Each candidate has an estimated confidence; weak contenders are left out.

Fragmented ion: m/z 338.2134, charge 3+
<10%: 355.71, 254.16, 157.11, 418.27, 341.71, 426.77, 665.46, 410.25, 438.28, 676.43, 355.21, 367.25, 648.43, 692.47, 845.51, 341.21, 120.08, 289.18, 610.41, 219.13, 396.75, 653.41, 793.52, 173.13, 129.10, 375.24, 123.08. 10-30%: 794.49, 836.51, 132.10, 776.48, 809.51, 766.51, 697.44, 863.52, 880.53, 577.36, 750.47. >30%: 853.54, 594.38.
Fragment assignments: 132.10 = y1; 219.13 = y2; 254.16 = b2; 289.18 = b5-17^2; 367.25 = b3; 438.28 = b4; 577.36 = b5-17; 594.38 = b5; 676.43 = b6-17; 766.51 = a7; 794.49 = b7; 863.52 = b8-18
Proposed sequence: RPLARVTSL 99%
Formula: C44H81N15O12
Precursor error: -0.5 ppm
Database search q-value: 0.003
Stretches of unproven order: R1-P2, V6-T7

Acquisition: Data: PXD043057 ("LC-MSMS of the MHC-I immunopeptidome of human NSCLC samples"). The specimen is from Homo sapiens. Conditions of this sample: material: lung tumor tissue; clinical group: non-small cell lung carcinoma; extract: MHC class I immunoprecipitation (W6/32), eluted peptides. Which protease was used? None; the peptides were measured undigested. Which instrument? orbitrap.